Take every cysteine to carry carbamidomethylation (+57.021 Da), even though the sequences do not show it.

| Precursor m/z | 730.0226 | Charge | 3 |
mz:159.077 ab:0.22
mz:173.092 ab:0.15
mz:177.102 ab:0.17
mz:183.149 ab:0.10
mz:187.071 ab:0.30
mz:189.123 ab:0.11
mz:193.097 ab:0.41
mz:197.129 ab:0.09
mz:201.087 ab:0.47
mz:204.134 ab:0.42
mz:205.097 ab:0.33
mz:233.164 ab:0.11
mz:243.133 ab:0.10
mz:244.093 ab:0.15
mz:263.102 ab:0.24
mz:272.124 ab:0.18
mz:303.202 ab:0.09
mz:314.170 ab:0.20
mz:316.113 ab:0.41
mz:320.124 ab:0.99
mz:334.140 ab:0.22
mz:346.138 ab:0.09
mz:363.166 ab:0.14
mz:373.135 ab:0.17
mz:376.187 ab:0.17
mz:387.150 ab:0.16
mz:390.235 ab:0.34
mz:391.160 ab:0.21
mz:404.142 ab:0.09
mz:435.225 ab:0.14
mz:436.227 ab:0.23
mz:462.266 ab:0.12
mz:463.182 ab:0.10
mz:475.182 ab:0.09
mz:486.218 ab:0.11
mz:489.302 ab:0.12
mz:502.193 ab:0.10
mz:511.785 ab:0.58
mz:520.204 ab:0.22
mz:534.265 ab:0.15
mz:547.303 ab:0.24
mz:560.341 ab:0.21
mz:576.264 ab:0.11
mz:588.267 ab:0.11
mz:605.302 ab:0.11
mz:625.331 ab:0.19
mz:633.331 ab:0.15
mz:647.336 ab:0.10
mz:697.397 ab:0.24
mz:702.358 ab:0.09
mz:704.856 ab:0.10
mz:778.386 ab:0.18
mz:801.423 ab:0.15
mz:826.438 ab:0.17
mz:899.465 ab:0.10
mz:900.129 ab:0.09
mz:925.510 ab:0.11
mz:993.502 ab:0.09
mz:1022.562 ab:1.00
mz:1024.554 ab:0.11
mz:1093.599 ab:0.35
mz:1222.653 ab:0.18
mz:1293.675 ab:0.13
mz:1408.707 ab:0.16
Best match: FGDAELFDAEAPVEHAVSVGK
P(correct): 99%
Molecular formula: C98H146N24O33; Theoretical neutral mass: 2187.0484 Da; Error: -1.1 ppm; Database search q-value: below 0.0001; Protein: DUF2849 domain-containing protein (CCNA_01176, A0A0H3C8U1); Residues: 26-46; Measured neutral mass: 2187.046 Da; Residues whose order the peaks leave open: F1-G2, A9-E10, G20-K21
Peak assignments:
159.08	internal-DA-CO
173.09	internal-AE-CO
177.10	a2
187.07	internal-DA
197.13	internal-PV
201.09	internal-AE
204.13	y2
205.10	b2
243.13	internal-EL
244.09	internal-GDA
263.10	internal-FD
272.12	internal-AEA
303.20	y3
314.17	internal-AEL
316.11	internal-DAE
320.12	b3
334.14	internal-FDA
363.17	a4
373.14	internal-GDAE
376.19	internal-LFD
387.15	internal-DAEA
390.24	y4
391.16	b4
463.18	internal-FDAE
489.30	y5
502.19	b5-H2O
511.79	y10++
520.20	b5
534.27	internal-PVEHA
547.30	y11++
560.34	y6
633.33	internal-PVEHAV
697.40	y7
704.86	y14++
778.39	y15++
826.44	y8
925.51	y9
1022.56	y10
1093.60	y11
1293.68	y13
1408.71	y14

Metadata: The sample was taken from Caulobacter vibrioides. The study maps protein interaction partners of the cell-division regulator DipM and its autolysin targets in Caulobacter crescentus by crosslinking co-immunoprecipitation and mass spectrometry. These runs belong to the SdpA-FLAG bait experiment, in which the FLAG-tagged lytic transglycosylase SdpA is compared with an untagged SdpA control strain. Formaldehyde-crosslinked cells grown in M2G with xylose were lysed (French press, Triton X-100), anti-FLAG magnetic bead pull-down, on-bead trypsin digestion, C18 cleanup, LC-MS/MS on Q Exactive Plus. Recorded for this sample: strain: NA1000 derivative; material: cells; extract: anti-FLAG co-immunoprecipitation after formaldehyde crosslinking. The digesting enzyme was trypsin. Instrument and fragmentation method: Q Exactive Plus, HCD.